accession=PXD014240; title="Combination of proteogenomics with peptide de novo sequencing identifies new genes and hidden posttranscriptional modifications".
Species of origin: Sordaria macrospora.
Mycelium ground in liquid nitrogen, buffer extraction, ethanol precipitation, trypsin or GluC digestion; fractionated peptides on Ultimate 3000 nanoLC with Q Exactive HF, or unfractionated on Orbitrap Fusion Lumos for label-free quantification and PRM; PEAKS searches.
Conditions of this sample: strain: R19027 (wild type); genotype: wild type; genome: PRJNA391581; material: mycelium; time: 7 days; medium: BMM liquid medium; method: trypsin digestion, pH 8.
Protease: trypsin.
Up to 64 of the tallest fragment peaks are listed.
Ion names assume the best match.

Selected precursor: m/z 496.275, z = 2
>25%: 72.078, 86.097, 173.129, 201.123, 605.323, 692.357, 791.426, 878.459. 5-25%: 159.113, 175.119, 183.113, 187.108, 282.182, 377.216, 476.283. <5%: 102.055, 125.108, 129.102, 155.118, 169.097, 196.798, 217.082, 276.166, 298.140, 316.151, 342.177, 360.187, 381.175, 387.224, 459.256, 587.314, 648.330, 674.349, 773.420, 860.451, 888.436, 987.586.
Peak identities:
- 86.097: imm(L/I)
- 102.055: imm(E)
- 159.113: SV-CO internal
- 169.097: SV-H2O internal
- 173.129: a2
- 175.119: y1
- 183.113: b2-H2O
- 187.108: SV internal
- 201.123: b2
- 217.082: SE internal
- 276.166: y2
- 282.182: b3-H2O
- 298.140: VSE-H2O internal
- 316.151: VSE internal
- 360.187: y3-NH3
- 377.216: y3
- 387.224: b4
- 459.256: y4-NH3
- 476.283: y4
- 587.314: y5-H2O
- 605.323: y5
- 674.349: y6-H2O
- 692.357: y6
- 773.420: y7-H2O
- 791.426: y7
- 860.451: y8-H2O
- 878.459: y8
First choice: LSVSEVTTR (confidence 0.99)
Molecular formula: C41H74N12O16; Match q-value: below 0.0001; Taxon: Sordaria macrospora; Precursor neutral mass: 990.535 Da